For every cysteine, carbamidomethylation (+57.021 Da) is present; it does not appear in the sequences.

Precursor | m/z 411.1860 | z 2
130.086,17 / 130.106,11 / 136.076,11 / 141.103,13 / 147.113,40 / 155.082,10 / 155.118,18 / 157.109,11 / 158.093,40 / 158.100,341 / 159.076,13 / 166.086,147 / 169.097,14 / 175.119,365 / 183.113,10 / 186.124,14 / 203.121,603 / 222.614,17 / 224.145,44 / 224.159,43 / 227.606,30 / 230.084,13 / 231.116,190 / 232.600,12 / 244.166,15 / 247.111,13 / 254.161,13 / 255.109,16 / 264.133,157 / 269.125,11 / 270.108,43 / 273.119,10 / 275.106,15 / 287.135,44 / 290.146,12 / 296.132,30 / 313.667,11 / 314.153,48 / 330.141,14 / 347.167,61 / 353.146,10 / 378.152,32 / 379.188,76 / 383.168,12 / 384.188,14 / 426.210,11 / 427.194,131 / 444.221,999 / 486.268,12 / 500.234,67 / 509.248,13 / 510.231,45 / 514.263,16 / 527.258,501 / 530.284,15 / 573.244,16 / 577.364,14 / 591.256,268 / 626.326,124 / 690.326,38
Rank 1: MVM[Oxidation]PGDR
Confidence: confident
Other possibilities: nothing close
Elemental formula: C32H56N10O11S2
Precursor error: +0.4 ppm
Share of listed intensity explained: 77%
Backbone bonds with an ion: 6 of 6
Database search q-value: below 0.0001
Neutral mass: 820.357 Da
Order taken from the database: none
Marked peaks: {"175.119": "y1", "290.146": "y2", "347.167": "y3", "444.221": "y4", "222.614": "y4++", "591.256": "y5", "296.132": "y5++", "690.326": "y6", "231.116": "b2", "378.152": "b3", "157.109": "y1-H2O", "158.093": "y1-NH3", "273.119": "y2-NH3", "330.141": "y3-NH3", "426.210": "y4-H2O", "427.194": "y4-NH3", "527.258": "y5-CH4SO", "573.244": "y5-H2O", "264.133": "y5-CH4SO++", "626.326": "y6-CH4SO", "314.153": "b3-CH4SO", "203.121": "a2", "379.188": "p-CH4SO++", "155.082": "int. PG", "247.111": "int. VM[Oxidation]", "270.108": "int. PGD"}

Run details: Sample organism: Cajanus cajan. Experimental condition: material: leaf. Proteolysis: trypsin. Analysis was carried out on Q Exactive HF.